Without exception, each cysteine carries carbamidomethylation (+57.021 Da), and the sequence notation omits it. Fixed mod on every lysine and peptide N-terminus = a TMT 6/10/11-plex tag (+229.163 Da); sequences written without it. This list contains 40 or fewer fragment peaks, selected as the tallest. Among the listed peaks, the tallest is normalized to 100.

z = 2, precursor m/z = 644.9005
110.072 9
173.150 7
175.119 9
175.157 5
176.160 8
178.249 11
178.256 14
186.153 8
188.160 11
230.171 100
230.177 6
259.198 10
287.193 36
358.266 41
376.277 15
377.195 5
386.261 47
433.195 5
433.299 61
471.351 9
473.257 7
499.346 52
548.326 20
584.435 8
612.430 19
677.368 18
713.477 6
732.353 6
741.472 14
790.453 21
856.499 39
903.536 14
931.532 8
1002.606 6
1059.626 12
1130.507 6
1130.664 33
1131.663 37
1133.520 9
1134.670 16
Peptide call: GVLLEDGK
Match probability: 99%
Calculated monoisotopic mass: 1287.7804 Da
Precursor mass error: +4.7 ppm
Bond coverage: 7 of 7
Precursor neutral mass: 1287.786 Da
Residues whose order the peaks leave open: none
Peaks accounted for:
- tag ion, 230.17
- a1, 259.20
- b1, 287.19
- a2, 358.27
- y1, 376.28
- b2, 386.26
- y2, 433.30
- a3, 471.35
- b3, 499.35
- y3, 548.33
- a4, 584.44
- b4, 612.43
- y4, 677.37
- a5, 713.48
- b5, 741.47
- y5, 790.45
- b6, 856.50
- y6, 903.54
- y7, 1002.61

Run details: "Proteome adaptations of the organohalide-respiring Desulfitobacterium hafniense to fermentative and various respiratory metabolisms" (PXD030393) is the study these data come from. The sample was prepared from Desulfitobacterium hafniense DCB-2. Sample conditions: strain: DCB-2; material: cells; extract: OFF-Gel peptide fraction; fraction: 02. Peptides were produced with trypsin as the protease. Run on Orbitrap Fusion Lumos, fragmented with HCD.